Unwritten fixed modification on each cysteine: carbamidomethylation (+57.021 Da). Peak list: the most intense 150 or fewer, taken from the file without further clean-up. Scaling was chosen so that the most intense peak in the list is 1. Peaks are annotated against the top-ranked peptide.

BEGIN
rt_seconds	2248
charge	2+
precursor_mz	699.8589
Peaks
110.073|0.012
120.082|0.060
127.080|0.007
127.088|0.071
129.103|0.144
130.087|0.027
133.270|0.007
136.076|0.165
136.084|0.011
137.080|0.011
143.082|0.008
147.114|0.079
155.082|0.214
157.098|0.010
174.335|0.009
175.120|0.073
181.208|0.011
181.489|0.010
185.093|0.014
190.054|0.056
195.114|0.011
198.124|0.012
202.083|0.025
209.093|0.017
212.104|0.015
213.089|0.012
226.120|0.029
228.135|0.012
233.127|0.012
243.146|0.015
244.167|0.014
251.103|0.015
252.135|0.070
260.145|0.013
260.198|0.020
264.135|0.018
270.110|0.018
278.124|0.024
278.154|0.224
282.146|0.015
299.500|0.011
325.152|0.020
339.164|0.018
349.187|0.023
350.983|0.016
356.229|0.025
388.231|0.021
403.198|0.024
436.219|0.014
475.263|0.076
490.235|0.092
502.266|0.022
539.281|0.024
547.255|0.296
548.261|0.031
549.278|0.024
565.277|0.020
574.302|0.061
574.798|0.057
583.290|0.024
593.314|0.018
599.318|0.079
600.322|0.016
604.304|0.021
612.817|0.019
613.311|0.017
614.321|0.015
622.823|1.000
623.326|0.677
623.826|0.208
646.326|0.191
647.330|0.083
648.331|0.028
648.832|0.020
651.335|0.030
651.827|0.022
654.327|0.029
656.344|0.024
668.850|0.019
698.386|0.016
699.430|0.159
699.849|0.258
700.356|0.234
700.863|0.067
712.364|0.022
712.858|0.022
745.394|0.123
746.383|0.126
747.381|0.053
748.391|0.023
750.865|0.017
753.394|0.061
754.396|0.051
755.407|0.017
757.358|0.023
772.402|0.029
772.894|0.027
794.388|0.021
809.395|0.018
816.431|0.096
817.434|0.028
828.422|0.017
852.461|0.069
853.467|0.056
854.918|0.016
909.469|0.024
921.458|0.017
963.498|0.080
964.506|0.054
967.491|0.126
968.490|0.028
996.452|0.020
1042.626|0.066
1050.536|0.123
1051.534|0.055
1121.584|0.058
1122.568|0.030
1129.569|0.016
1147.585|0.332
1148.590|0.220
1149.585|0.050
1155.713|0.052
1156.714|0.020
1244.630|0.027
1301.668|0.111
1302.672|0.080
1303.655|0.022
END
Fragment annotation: immonium F 120.082, a2 127.088, y1-H2O 129.103, y1-NH3 130.087, y1 147.114, b2 155.082, int(VG) 157.098, int(PS) 185.093, int(PP) 195.114, int(PD) 213.089, b3 252.135, y2-H2O 260.145, int(PPS-H2O) 264.135, int(GPD) 270.110, y2 278.154, int(PPS) 282.146, int(GPPS) 339.164, b4 349.187, int(PSFA) 403.198, b5 436.219, y4 490.235, int(PSFAV) 502.266, y5 547.255, y5 13C 548.261, b6-H2O 565.277, y11 2+ 574.302, b6 583.290, int(PPSFAV) 599.318, int(PPSFAV) 13C 600.322, y12 2+ 622.823, y12 2+ 13C 623.326, y12 2+ 13C2 623.826, y6 646.326, y6 13C 647.330, y6 13C2 648.331, y13 2+ 651.335, b7 654.327, y7 745.394, b8 753.394, b8 13C 754.396, y8 816.431, y8 13C 817.434, b9 852.461, b9 13C 853.467, y9 963.498, y9 13C 964.506, y10 1050.536, y10 13C 1051.534, y11-H2O 1129.569, y11 1147.585, y11 13C 1148.590, y11 13C2 1149.585, y12 1244.630, y13 1301.668, y13 13C 1302.672
Best match: PGPPSFAVVGPDMK [0.99]
Chemical formula: C64H99N15O18S | Calculated monoisotopic mass: 1397.7013 Da | Mass error: +1.4 ppm | Share of listed intensity explained: 68% | Organism: Homo sapiens

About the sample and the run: Sample: Homo sapiens. Fragmentation type: HCD.